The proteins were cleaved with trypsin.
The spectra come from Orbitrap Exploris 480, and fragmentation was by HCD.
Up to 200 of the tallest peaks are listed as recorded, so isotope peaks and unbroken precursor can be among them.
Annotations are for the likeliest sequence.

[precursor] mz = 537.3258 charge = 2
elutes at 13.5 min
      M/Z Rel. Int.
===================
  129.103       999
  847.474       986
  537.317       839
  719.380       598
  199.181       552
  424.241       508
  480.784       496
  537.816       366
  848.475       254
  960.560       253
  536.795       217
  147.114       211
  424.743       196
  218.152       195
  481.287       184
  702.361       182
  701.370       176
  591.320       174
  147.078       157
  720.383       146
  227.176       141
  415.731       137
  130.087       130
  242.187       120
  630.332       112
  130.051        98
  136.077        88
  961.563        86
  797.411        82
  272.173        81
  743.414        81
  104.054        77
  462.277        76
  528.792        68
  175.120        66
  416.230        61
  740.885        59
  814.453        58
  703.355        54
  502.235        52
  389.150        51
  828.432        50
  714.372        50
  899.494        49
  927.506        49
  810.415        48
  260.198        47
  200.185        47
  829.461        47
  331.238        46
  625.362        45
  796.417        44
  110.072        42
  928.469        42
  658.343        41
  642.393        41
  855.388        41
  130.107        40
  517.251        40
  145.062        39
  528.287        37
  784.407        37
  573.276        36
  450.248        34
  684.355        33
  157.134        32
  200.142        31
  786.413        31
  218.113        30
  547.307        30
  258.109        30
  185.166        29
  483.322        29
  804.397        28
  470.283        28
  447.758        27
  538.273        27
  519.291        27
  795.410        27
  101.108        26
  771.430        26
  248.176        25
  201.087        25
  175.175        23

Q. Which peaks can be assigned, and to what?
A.
147.114 → y1
218.152 → y2
331.238 → y3
462.277 → y4
591.320 → y5
719.380 → y6
847.474 → y7
424.241 → y7^2
960.560 → y8
480.784 → y8^2
227.176 → b2
743.414 → b6
129.103 → y1-H2O
130.087 → y1-NH3
200.142 → y2-H2O
701.370 → y6-H2O
829.461 → y7-H2O
415.731 → y7-NH3^2
199.181 → a2
242.187 → LK internal
258.109 → QE internal
389.150 → QEM internal
502.235 → QEML internal
101.108 → imm K
104.054 → imm M
130.107 → y1-H2O isotope
200.185 → a2 isotope
416.230 → y7-NH3^2 isotope
424.743 → y7^2 isotope
481.287 → y8^2 isotope
720.383 → y6 isotope
848.475 → y7 isotope
961.563 → y8 isotope

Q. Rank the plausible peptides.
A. ILKQEMLAK (99%)

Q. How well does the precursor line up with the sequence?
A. m/z calculated: 537.3230. Resulting error: +5.2 ppm.

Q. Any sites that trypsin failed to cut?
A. 1; cleavage was missed after K3.

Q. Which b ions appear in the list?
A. b2 and b6.

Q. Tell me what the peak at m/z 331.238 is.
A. The ion observed at m/z 331.238 is y3. It represents the last 3 residues (LAK), charge 1+.